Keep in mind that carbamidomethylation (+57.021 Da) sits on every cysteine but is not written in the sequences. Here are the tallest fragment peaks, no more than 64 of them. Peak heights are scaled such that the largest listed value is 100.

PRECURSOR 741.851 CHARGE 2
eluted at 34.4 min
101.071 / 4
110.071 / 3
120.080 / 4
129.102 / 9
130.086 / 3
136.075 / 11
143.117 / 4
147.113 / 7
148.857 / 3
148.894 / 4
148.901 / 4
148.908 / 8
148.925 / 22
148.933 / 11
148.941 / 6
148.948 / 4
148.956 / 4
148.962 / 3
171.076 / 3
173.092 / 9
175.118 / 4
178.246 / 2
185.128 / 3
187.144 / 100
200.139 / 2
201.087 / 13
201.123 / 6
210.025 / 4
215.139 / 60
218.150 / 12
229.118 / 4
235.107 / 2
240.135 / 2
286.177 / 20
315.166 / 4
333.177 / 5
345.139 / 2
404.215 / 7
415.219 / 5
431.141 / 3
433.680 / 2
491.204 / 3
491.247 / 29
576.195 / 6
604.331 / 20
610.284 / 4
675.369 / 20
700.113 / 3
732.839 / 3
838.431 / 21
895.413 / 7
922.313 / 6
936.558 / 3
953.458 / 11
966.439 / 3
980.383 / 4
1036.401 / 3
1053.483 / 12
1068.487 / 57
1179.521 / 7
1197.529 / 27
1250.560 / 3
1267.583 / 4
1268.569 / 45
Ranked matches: {"TLAEN(deam)DYALSADAK": "99%"}
Elemental formula: C63H99N15O26
Monoisotopic mass: 1481.6886 Da
Matched intensity: 76%
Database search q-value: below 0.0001
Precursor neutral mass: 1481.687 Da
Order taken from the database: T1-L2
Matched peaks: y_1-H2O at 129.102, y_1-NH3 at 130.086, imm(Y) at 136.075, y_1 at 147.113, int. AE-CO at 173.092, int. LA at 185.128, a_2 at 187.144, y_2-H2O at 200.139, int. AE at 201.087, y_2-NH3 at 201.123, b_2 at 215.139, y_2 at 218.150, int. YA at 235.107, b_3 at 286.177, y_3-H2O at 315.166, y_3 at 333.177, int. SADA at 345.139, y_4 at 404.215, b_4 at 415.219, int. AEN(deam)D at 431.141, y_5 at 491.247, y_6 at 604.331, y_7 at 675.369, y_8 at 838.431, y_9 at 953.458, y_10 at 1068.487, y_11-H2O at 1179.521, y_11 at 1197.529, y_12-H2O at 1250.560, y_12 at 1268.569

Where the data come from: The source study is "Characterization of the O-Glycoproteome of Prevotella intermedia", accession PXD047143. Species: Prevotella intermedia ATCC 25611 = DSM 20706. Conditions of this sample: strain: ATCC 25611. Proteins were subjected to digestion with trypsin. The instrument used was Orbitrap Fusion Lumos.